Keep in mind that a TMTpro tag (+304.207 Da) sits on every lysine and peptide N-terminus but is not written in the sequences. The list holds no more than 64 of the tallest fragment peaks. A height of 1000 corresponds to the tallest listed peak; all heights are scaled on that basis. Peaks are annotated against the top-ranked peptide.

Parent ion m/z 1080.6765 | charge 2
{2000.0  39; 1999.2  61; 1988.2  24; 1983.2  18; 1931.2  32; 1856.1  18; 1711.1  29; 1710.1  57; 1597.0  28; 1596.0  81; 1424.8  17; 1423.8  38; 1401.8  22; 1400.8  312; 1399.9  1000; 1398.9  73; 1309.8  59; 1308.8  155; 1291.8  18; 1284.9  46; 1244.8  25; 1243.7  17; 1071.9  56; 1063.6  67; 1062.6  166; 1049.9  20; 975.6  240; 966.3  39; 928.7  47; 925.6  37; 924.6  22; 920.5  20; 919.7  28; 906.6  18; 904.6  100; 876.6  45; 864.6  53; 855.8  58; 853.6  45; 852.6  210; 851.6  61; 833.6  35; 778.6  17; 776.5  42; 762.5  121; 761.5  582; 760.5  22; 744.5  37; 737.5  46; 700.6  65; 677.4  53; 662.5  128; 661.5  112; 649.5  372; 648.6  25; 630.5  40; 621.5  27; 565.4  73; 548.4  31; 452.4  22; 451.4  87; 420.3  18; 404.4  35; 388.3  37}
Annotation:
451.4 y1 +K
565.4 y2 +N
761.5 y4 +PV
876.6 y5 +D
1308.8 y6 +K
1423.8 y7 +D
737.5 b1 +K
852.6 b2 +D
1284.9 b3 +K
1399.9 b4 +D
700.6 b4++
1596.0 b6 +PV
1710.1 b7 +N
548.4 y2-NH3
744.5 y4-NH3
1291.8 y6-NH3
1071.9 parent-H2O++
452.4 y1 isotope
762.5 y4 isotope
853.6 b2 isotope
1309.8 y6 isotope
1400.8 b4 isotope
1424.8 y7 isotope
1597.0 b6 isotope
1711.1 b7 isotope
Assignment: KDKDPVNK (99%)
Molecular formula: C72[13C]28H170N16[15N]8O26
Monoisotopic mass: 2159.3420 Da
Matched intensity: 59%
Bond coverage: 6 of 7
Taxon: Homo sapiens
Stretches of unproven order: P5-V6

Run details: Sampled organism(s): Homo sapiens. Conditions of this sample: strain: HEK293T; material: cultured cells; extract: AHA-labelled newly synthesized proteins, streptavidin enrichment. Proteins were subjected to digestion with trypsin. Setup: Orbitrap Fusion Lumos, CID. Fragment masses are of low resolution, good to about 0.5 m/z.